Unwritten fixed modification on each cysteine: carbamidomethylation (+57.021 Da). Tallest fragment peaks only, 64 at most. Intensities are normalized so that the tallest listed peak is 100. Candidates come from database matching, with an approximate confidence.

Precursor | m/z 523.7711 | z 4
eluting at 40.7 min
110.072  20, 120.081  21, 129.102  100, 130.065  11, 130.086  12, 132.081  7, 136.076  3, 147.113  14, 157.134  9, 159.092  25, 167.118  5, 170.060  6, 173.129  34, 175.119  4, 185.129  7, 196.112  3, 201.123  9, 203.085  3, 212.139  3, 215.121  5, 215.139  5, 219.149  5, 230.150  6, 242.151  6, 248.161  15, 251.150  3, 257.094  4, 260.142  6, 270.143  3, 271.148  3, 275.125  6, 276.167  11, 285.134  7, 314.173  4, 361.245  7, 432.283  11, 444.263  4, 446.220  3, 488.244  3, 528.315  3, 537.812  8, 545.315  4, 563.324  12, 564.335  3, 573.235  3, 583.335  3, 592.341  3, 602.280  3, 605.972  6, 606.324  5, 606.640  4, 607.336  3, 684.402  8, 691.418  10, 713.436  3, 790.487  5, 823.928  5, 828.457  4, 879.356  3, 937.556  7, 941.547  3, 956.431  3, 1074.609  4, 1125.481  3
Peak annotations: 147.11 (y1) | 248.16 (y2) | 361.25 (y3) | 432.28 (y4) | 563.32 (y5) | 691.42 (y6) | 790.49 (y7) | 937.56 (y8) | 1074.61 (y9) | 537.81 (y9 2+) | 823.93 (y14 2+) | 260.14 (b2) | 446.22 (b3) | 129.10 (y1-H2O) | 130.09 (y1-NH3) | 230.15 (y2-H2O) | 545.32 (y5-H2O) | 444.26 (internal KMAL) | 110.07 (immonium H) | 120.08 (immonium F) | 159.09 (immonium W)
Assignment: MKWSNSFHHFVKMALTK
Match probability: 0.99
Runners-up: none
Elemental formula: C97H146N26O22S2
Theoretical neutral mass: 2091.0546 Da
Protein match: Mitogen-activated protein kinase kinase kinase kinase 3 (MAP4K3, Q8IVH8)
Protein's organism: Homo sapiens
Observed mass: 2091.055 Da

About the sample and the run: The biological source of the sample is Homo sapiens. Proteins were proteolysed with trypsin. Fragmented using HCD.